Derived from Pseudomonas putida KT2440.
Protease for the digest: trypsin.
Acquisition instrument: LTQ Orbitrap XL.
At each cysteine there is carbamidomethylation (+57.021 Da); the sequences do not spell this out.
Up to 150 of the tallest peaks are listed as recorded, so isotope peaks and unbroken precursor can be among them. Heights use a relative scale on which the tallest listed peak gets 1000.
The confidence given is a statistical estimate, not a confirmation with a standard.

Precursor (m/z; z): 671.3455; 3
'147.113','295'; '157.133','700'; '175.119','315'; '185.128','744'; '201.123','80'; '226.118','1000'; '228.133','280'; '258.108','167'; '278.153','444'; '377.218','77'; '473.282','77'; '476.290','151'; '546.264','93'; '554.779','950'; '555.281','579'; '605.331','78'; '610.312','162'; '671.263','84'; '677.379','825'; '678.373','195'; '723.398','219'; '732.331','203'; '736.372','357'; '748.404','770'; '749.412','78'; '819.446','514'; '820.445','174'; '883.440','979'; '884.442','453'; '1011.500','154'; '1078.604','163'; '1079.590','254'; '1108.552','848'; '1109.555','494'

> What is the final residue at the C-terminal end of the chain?
Lysine (K).

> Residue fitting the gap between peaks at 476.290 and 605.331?
Observed difference: 129.041. Matching residue: glutamate (E). Residue mass: 129.043.

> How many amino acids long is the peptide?
17 amino acid residues.

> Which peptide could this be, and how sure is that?
ALVQESIYPQFMEVVMK (very high)

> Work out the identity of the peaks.
y1 147.11; a2 157.13; b2 185.13; internal SI 201.12; internal PQ 226.12; internal VQ 228.13; internal QE 258.11; y2 278.15; y3 377.22; y4 476.29; y9-NH3^2 546.26; y9^2 554.78; y9^2 M+1 555.28; y5 605.33; b7-H2O 723.40; y6 736.37; y7 883.44; y7 M+1 884.44; y8 1011.50; y9 1108.55; y9 M+1 1109.56

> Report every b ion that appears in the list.
b2.

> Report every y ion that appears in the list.
y1, y2, y3, y4, y5, y6, y7, y8 and y9.